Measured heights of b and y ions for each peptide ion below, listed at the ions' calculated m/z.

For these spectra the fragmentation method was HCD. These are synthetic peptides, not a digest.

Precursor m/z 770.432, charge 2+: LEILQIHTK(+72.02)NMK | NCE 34
147.113 [0.088] "y1",
243.134 [1.000] "b2",
278.153 [0.064] "y2",
356.218 [0.389] "b3",
392.196 [0.084] "y3",
415.713 [0.026] "y6 2+",
469.302 [0.078] "b4",
472.255 [0.019] "y7 2+",
536.284 [0.027] "y8 2+",
592.312 [0.159] "y4",
592.826 [0.113] "y9 2+",
597.361 [0.062] "b5",
631.859 [0.007] "b10 2+",
649.368 [0.073] "y10 2+",
693.360 [0.324] "y5",
710.445 [0.027] "b6",
713.890 [0.020] "y11 2+",
830.419 [0.526] "y6",
847.504 [0.026] "b7",
943.503 [0.342] "y7",
948.551 [0.016] "b8",
1071.562 [0.259] "y8",
1148.667 [0.015] "b9",
1184.646 [0.249] "y9",
1262.710 [0.036] "b10",
1297.730 [0.081] "y10",
1393.751 [0.013] "b11",
1426.772 [0.016] "y11"

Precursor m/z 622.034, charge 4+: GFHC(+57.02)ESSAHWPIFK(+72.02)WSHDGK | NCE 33
147.113 [0.370] "y1",
204.134 [0.405] "y2",
228.614 [0.105] "y4 2+",
319.161 [0.281] "y3",
342.156 [0.318] "b3",
456.220 [0.330] "y4",
465.227 [0.072] "y7 2+",
537.269 [0.328] "y12 3+",
538.762 [0.162] "y8 2+",
543.252 [0.649] "y5",
643.830 [0.469] "y10 2+",
705.306 [0.085] "b12 2+",
729.331 [1.000] "y6",
736.870 [0.109] "y11 2+",
780.341 [0.085] "b19 3+",
929.448 [0.294] "y7",
1076.516 [0.546] "y8",
1189.600 [0.100] "y9",
1286.653 [0.232] "y10"

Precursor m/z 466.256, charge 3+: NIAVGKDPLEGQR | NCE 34
175.119 [0.270] "y1",
228.134 [0.226] "b2",
299.171 [0.071] "b3",
303.178 [0.023] "y2",
350.193 [0.047] "y6 2+",
360.199 [0.173] "y3",
471.754 [0.037] "y8 2+",
489.242 [0.152] "y4",
500.265 [0.078] "y9 2+",
519.285 [0.026] "b10 2+",
549.799 [0.040] "y10 2+",
585.317 [0.062] "y11 2+",
602.326 [0.056] "y5",
699.378 [1.000] "y6",
814.405 [0.262] "y7",
942.500 [0.018] "y8",
999.522 [0.118] "y9"

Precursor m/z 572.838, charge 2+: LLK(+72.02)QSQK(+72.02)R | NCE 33
175.119 [0.251] "y1",
227.175 [0.169] "b2",
375.235 [0.116] "y2",
427.292 [0.202] "b3",
459.754 [0.327] "y6 2+",
503.294 [0.117] "y3",
590.326 [0.725] "y4",
718.384 [1.000] "y5",
918.500 [0.939] "y6",
1031.584 [0.133] "y7"